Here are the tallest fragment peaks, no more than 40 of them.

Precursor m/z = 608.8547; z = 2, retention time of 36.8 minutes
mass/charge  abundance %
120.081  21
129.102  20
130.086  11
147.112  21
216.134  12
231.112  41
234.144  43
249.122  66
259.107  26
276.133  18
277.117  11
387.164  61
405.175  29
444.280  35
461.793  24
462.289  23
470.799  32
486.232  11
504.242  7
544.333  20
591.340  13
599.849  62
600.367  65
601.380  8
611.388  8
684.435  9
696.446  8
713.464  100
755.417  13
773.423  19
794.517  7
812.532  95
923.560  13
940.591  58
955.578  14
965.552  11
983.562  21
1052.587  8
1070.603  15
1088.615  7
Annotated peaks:
| m/z | ion |
|---|---|
| 120.081 | imm. F |
| 129.102 | y1-H2O |
| 130.086 | y1-NH3 |
| 147.112 | y1 |
| 216.134 | y2-H2O |
| 234.144 | y2 |
| 249.122 | a2 |
| 259.107 | b2-H2O |
| 276.133 | internal FQ |
| 277.117 | b2 |
| 387.164 | b3-H2O |
| 405.175 | b3 |
| 444.280 | y4 |
| 461.793 | y8-H2O^2+ |
| 462.289 | y8-NH3^2+ |
| 470.799 | y8^2+ |
| 486.232 | b4-H2O |
| 504.242 | b4 |
| 544.333 | y9^2+ |
| 599.849 | precursor-H2O^2+ |
| 713.464 | y6 |
| 755.417 | b6-H2O |
| 773.423 | b6 |
| 794.517 | y7-H2O |
| 812.532 | y7 |
| 923.560 | y8-NH3 |
| 940.591 | y8 |
| 965.552 | b8-H2O |
| 983.562 | b8 |
| 1052.587 | b9-H2O |
| 1070.603 | b9 |
Peptide matches:
- EFQVLRPISK | 0.99
Chemical formula: C56H93N15O15
Calculated mass: 1215.6976 Da
Matched intensity: 84%
Bond coverage: 7 of 9
From protein: ATP-dependent RNA helicase homolog DQX1 (DQX1, Q8TE96)
Taxon: Homo sapiens
Observed mass: 1215.695 Da
Stretches of unproven order: L5-R6, P7-I8

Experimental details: This one is from Homo sapiens. Method used for fragmentation: HCD.